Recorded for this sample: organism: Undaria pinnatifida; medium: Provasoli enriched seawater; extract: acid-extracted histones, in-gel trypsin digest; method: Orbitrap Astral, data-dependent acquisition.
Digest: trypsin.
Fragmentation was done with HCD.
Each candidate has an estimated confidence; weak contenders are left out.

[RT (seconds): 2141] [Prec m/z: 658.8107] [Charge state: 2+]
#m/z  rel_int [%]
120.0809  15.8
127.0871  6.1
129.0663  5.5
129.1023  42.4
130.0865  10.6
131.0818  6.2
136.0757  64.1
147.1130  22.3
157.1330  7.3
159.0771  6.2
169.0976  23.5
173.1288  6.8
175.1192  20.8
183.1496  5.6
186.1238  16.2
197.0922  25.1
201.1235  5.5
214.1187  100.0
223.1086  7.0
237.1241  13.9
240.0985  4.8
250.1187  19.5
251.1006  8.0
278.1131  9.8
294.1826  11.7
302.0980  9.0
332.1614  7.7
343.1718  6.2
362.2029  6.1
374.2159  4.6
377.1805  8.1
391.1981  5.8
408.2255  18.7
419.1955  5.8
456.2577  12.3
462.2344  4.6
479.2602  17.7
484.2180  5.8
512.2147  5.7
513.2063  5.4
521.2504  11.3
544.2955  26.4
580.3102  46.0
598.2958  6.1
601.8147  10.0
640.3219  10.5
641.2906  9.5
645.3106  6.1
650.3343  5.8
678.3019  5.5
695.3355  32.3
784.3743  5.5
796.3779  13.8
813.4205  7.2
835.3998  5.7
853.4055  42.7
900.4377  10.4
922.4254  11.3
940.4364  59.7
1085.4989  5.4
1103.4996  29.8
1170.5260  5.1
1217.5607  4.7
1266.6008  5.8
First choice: VNYSGTN[Deamidated]TANFK - confident
Molecular formula: C57H85N15O21 | Intensity explained: 70% | Backbone bonds with an ion: 11 of 11 | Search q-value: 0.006 | Order not fixed by the main ion series: none
Peaks accounted for:
120.0809 → immonium F
129.1023 → y_1-H2O+
130.0865 → y_1-NH3+
131.0818 → GT-CO internal
136.0757 → immonium Y
147.1130 → y_1+
159.0771 → GT internal
186.1238 → a_2+
197.0922 → b_2-NH3+
214.1187 → b_2+
223.1086 → YS-CO internal
250.1187 → NY-CO internal
251.1006 → YS internal
278.1131 → NY internal
294.1826 → y_2+
377.1805 → b_3+
391.1981 → y_3-NH3+
408.2255 → y_3+
462.2344 → y_4-NH3+
479.2602 → y_4+
580.3102 → y_5+
678.3019 → y_6-NH3+
695.3355 → y_6+
796.3779 → y_7+
835.3998 → y_8-H2O+
853.4055 → y_8+
922.4254 → y_9-H2O+
940.4364 → y_9+
1085.4989 → y_10-H2O+
1103.4996 → y_10+
1217.5607 → y_11+